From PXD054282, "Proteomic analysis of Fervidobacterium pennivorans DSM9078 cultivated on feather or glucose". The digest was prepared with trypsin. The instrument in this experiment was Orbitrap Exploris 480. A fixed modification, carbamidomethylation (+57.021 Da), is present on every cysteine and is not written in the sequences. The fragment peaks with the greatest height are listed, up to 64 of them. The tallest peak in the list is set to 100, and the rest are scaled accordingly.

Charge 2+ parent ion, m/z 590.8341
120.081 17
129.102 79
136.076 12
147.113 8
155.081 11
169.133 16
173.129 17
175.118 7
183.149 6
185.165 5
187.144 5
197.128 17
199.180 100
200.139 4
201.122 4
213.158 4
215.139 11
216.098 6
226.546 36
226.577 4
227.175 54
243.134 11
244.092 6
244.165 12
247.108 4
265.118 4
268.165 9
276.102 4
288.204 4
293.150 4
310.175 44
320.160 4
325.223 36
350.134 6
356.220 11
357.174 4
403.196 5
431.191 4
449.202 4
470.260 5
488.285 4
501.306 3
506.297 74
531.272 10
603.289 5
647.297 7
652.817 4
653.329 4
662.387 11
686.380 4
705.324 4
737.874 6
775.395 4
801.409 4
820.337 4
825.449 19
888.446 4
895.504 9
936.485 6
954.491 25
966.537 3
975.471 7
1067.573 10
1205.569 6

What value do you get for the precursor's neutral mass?
Taking the proton mass 1.00728 off the m/z and then multiplying by 2 gives 1179.654 Da.

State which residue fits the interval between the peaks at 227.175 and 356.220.
The gap is 129.045, which matches glutamate (E), residue mass 129.043.

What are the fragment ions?
y2 = 310.175 | y4 = 506.297 | y6 = 662.387 | y7 = 825.449 | y8 = 954.491 | y9 = 1067.573 | b2 = 227.175 | b3 = 356.220 | y2-17 = 293.150 | y4-18 = 488.285 | y8-18 = 936.485 | a2 = 199.180 | internal-VP-28 = 169.133 | internal-VP = 197.128 | internal-LE-28 = 215.139 | internal-LE = 243.134 | internal-YGV = 320.160 | internal-PVK = 325.223 | internal-EYG = 350.134 | internal-EYGV = 449.202 | Y immonium = 136.076

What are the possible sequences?
LLEYGVPVKY (99%)

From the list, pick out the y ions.
y2, y4, y6, y7, y8 and y9.